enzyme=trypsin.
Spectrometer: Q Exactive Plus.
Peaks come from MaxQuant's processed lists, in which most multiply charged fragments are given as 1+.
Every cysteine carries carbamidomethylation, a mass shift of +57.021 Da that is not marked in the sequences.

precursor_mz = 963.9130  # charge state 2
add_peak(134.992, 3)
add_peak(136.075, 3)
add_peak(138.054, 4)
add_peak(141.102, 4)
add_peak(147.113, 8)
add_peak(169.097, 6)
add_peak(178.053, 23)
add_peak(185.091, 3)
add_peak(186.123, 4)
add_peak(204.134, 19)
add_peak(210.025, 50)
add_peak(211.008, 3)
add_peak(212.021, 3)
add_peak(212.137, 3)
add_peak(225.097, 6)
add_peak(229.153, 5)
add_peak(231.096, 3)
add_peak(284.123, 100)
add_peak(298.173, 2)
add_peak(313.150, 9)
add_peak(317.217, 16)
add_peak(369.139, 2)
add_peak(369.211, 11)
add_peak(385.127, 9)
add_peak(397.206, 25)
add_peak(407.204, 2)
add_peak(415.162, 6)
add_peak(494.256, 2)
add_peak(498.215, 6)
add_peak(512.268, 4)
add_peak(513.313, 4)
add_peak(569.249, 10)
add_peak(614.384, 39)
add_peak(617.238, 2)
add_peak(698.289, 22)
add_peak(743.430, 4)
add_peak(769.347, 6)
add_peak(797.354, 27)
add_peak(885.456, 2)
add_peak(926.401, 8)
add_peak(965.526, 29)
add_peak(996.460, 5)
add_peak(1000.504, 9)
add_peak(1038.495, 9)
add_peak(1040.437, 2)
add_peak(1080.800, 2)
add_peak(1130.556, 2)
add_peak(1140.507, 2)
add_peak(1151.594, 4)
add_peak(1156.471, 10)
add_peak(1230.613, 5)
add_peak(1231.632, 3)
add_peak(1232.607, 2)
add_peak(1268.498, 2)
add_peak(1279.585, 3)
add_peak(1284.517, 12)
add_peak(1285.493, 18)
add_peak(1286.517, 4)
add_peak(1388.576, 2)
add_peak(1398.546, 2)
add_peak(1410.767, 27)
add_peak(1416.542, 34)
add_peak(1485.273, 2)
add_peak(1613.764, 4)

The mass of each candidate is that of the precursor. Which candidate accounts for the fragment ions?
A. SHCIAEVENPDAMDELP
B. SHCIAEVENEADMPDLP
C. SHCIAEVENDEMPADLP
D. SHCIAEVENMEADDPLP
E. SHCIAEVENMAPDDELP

C: SHCIAEVENDEMPADLP. Matched b and y ions per candidate: 9 for A, 9 for B, 11 for C, 9 for D and 9 for E.

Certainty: near certain
Peak annotations: 225.097 -> b2, 229.153 -> y2, 284.123 -> internal-PAD, 385.127 -> b3, 397.206 -> y4-H2O, 415.162 -> internal-MPAD, 494.256 -> y5-H2O, 498.215 -> b4, 512.268 -> y5, 569.249 -> b5, 698.289 -> b6, 797.354 -> b7, 926.401 -> b8, 1040.437 -> b9, 1284.517 -> b11